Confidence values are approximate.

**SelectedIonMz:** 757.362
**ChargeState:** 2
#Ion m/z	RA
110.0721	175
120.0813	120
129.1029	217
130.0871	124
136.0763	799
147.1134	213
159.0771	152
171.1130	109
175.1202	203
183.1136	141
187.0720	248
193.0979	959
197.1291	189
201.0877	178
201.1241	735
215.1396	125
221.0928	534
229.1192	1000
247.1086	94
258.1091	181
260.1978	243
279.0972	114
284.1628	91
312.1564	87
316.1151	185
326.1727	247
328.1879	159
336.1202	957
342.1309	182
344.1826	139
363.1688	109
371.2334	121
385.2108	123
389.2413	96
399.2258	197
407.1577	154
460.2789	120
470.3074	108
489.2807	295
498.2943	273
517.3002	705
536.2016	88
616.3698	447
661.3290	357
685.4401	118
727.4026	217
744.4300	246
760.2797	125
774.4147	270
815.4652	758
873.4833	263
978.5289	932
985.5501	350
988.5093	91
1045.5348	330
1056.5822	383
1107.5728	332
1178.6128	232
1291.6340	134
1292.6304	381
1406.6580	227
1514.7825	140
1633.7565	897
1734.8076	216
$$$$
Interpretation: GYDAEYAQVGAELK
Probability correct: 0.99
Mods: none; Formula: C67H100N16O24; Theoretical neutral mass: 1512.7096 Da; Cleavages seen: 12 of 13; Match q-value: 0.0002; Protein's organism: Streptomyces rimosus; Neutral mass: 1512.709 Da
Peak identities: y1-H2O+ at 129.1029, y1-NH3+ at 130.0871, immonium Y at 136.0763, y1+ at 147.1134, internal DA-CO at 159.0771, internal DA at 187.0720, a2+ at 193.0979, internal AE at 201.0877, b2+ at 221.0928, internal GAE at 258.1091, y2+ at 260.1978, internal YD at 279.0972, internal DAE at 316.1151, b3+ at 336.1202, internal YAQ at 363.1688, y3-H2O+ at 371.2334, y3+ at 389.2413, b4+ at 407.1577, y4+ at 460.2789, y5+ at 517.3002, b5+ at 536.2016, y6+ at 616.3698, y7-NH3+ at 727.4026, y7+ at 744.4300, y8+ at 815.4652, y9+ at 978.5289, y10+ at 1107.5728, y11+ at 1178.6128

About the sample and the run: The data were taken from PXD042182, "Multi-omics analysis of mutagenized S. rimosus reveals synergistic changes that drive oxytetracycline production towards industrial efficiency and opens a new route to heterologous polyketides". Biological source: Streptomyces rimosus subsp. rimosus. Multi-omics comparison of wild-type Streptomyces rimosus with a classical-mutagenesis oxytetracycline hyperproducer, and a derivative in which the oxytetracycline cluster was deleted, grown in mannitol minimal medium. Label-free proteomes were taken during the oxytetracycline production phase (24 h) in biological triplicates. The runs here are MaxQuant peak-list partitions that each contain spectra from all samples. The sample: material: cells. Peptides were generated by digestion with trypsin. Instrument for these spectra: Q Exactive HF. Charge deconvolution was applied to those fragments whose charge was readable.